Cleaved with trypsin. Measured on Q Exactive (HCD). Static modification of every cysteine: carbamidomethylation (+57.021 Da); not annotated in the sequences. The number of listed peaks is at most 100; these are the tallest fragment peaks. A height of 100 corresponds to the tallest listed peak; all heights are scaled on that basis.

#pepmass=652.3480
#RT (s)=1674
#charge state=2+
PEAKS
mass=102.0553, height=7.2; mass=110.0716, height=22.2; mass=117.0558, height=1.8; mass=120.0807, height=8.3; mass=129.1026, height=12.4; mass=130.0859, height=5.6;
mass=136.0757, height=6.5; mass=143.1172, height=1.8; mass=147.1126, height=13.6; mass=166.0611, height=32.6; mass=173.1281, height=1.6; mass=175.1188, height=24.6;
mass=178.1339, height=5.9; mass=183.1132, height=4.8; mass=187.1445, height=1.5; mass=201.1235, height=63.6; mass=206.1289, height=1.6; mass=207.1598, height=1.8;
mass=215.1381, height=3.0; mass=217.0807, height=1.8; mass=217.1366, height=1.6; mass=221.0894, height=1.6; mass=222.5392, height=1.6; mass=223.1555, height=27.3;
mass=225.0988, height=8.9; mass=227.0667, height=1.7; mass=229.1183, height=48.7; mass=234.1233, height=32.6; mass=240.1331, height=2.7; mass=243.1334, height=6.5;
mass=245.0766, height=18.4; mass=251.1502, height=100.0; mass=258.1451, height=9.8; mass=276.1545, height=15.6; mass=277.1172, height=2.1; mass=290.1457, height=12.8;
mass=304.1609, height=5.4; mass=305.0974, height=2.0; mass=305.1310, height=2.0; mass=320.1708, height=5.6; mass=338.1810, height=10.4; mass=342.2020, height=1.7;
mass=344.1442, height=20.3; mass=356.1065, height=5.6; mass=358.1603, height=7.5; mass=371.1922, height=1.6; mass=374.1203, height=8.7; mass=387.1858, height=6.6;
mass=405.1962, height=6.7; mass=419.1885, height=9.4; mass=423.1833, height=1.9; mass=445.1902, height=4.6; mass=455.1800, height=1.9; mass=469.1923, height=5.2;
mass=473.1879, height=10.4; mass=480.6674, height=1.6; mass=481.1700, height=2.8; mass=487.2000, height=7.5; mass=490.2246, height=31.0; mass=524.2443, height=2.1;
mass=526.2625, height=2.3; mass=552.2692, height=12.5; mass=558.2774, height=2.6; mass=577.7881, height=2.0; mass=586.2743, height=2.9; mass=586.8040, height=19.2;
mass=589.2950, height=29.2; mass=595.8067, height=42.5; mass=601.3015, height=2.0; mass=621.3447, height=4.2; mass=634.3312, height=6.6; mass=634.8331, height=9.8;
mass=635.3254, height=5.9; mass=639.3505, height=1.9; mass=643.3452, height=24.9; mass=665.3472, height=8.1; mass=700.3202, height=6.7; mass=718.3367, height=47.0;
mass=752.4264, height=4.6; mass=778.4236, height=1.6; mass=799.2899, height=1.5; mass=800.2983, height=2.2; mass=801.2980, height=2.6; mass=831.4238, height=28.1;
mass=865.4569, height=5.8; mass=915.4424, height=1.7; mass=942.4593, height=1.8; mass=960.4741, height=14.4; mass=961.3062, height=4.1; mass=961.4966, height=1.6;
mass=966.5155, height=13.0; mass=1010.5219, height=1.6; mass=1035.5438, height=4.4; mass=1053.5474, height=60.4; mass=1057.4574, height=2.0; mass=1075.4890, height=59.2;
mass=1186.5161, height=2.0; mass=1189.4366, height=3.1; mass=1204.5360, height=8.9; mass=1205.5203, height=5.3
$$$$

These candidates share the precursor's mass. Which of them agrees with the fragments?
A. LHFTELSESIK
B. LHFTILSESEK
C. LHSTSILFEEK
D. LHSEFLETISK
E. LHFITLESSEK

Choice C, LHSTSILFEEK.

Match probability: 0.99
Explained peaks:
immonium E: 102.0553
immonium H: 110.0716
immonium F: 120.0807
y1-H2O: 129.1026
y1-NH3: 130.0859
y1: 147.1126
a2: 223.1555
b2: 251.1502
y2-H2O: 258.1451
y2: 276.1545
b6²⁺: 320.1708
b3: 338.1810
y3-H2O: 387.1858
y3: 405.1962
b5: 526.2625
y4: 552.2692
y10-H2O²⁺: 586.8040
y10²⁺: 595.8067
b6-H2O: 621.3447
b6: 639.3505
p-H2O²⁺: 643.3452
y5: 665.3472
b7: 752.4264
y6: 778.4236
y7: 865.4569
y8: 966.5155
b9-H2O: 1010.5219
y9-H2O: 1035.5438
y9: 1053.5474